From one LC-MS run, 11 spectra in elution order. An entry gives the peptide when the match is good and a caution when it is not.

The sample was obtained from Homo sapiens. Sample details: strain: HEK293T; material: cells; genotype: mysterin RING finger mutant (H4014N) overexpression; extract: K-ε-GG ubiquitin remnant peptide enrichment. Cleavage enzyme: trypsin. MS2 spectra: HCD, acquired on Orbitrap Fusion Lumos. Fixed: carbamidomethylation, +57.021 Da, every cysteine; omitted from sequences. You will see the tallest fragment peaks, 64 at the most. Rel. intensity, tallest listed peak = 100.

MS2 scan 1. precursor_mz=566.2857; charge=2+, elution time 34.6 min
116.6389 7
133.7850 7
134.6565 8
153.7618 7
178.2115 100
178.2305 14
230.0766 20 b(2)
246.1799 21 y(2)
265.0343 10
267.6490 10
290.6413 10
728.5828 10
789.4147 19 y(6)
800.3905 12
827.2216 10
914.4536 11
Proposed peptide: NDLEK[+114.0429]GDVK (0.90)

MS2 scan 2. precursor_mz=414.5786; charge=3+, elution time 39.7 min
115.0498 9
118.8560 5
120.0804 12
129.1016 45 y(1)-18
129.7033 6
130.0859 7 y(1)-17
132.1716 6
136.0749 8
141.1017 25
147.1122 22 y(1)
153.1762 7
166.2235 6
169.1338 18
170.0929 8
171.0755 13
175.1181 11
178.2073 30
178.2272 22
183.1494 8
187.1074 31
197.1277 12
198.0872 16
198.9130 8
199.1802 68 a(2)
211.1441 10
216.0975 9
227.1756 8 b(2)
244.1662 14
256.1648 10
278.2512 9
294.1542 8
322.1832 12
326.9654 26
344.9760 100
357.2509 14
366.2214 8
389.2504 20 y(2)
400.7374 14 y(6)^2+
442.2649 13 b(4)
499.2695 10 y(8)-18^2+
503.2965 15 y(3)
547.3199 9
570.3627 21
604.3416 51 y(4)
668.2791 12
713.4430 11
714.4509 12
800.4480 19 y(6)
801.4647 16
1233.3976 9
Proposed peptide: LIQSPVTNK[+114.0429]K (0.99)

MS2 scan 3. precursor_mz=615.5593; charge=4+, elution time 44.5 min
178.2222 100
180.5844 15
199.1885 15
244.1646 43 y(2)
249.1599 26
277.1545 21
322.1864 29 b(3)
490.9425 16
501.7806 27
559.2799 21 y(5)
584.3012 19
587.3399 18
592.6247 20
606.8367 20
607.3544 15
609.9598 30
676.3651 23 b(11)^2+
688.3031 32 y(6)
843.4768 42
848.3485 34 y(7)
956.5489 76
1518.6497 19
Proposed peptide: LAHPNKPK[+114.0429]DHVFLCEGEEPK (0.45) / LAHPNK[+114.0429]PKDHVFLCEGEEPK (0.45)
The peaks do not settle the modification site.

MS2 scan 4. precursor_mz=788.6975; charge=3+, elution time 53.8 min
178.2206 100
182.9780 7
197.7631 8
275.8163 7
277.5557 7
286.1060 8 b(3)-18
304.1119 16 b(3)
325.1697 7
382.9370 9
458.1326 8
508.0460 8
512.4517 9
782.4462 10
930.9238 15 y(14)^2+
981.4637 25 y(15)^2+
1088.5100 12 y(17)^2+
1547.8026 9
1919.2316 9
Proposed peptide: TSDVTSTKGNEFEDYCLK[+114.0429]R (0.35) / TSDVTSTK[+114.0429]GNEFEDYCLKR (0.25)
The peaks do not settle the modification site.

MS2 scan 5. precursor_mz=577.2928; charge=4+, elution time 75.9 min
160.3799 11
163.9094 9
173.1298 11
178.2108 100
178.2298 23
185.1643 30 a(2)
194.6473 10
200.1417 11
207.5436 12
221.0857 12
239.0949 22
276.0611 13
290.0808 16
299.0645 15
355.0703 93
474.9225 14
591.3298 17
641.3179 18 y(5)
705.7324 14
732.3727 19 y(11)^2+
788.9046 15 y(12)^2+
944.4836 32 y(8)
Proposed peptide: VLECDIIK[+114.0429]NYGFVHIEDK (0.60)

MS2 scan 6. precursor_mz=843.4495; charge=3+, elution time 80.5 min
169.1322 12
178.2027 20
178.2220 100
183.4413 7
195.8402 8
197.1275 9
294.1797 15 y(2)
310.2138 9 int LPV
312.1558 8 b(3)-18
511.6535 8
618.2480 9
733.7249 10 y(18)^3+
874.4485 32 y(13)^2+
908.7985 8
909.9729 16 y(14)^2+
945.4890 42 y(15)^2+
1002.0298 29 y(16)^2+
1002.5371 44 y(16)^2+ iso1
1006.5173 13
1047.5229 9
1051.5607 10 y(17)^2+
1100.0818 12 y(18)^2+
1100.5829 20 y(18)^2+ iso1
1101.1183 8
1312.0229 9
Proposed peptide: ESLPVIAAPSMWTRPQIK[+114.0429]DFK (0.90)

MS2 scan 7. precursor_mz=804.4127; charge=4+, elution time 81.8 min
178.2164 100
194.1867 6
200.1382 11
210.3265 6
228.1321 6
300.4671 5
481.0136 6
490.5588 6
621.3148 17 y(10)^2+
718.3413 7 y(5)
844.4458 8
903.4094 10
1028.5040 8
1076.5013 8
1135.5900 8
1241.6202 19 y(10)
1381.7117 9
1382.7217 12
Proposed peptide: SSCSLIAFNSDRPGVLGIVPLQGQGEDK[+114.0429]R (0.60)

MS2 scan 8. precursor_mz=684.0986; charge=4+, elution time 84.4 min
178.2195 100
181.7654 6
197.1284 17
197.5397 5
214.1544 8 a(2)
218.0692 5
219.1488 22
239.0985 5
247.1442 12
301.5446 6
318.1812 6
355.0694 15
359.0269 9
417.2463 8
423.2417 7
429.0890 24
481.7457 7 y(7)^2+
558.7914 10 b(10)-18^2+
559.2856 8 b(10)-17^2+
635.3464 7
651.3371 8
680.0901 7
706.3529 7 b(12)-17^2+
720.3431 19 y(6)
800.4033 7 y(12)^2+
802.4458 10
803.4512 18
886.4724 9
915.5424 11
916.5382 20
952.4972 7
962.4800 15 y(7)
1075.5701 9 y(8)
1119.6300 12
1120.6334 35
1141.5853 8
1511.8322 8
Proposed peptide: QIDSVNHINLFFTELK[+114.0429]EEDVTK (0.60)

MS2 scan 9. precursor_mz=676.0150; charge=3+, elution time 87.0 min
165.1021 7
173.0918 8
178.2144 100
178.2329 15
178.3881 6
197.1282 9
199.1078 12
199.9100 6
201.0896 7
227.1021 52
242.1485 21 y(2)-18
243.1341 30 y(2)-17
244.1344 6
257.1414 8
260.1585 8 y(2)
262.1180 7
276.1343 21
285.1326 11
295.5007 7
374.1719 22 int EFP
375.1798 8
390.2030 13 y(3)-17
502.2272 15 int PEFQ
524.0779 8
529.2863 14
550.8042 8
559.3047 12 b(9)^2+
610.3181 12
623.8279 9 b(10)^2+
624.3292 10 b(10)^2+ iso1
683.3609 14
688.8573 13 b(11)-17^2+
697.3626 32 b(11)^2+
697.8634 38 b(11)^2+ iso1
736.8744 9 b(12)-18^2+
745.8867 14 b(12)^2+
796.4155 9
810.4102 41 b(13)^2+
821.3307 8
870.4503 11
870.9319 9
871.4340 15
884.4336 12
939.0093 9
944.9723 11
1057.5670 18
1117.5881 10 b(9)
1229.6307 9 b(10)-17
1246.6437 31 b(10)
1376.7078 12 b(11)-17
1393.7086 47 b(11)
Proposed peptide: K[+114.0429]LTGKDVNFEFPEFQL (0.80) / KLTGK[+114.0429]DVNFEFPEFQL (0.10)
The peaks do not settle the modification site.

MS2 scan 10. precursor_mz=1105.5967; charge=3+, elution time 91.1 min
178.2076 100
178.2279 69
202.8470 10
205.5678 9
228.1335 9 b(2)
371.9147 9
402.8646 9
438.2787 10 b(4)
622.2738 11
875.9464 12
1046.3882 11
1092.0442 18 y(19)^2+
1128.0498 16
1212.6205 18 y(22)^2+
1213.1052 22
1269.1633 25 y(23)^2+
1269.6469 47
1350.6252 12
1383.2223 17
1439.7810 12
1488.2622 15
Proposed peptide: LNLPINIIGLAPLCENMPSGK[+114.0429]ANKPGDVVR (0.45) / LNLPINIIGLAPLCENMPSGKANK[+114.0429]PGDVVR (0.15)
The peaks do not settle the modification site.

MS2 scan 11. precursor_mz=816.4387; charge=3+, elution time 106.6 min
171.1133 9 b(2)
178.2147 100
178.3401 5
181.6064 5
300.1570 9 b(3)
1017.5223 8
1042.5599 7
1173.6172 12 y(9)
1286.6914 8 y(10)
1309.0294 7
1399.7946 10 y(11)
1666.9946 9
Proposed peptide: AVEIEELTYIIK[+114.0429]QDINSLNK (0.85)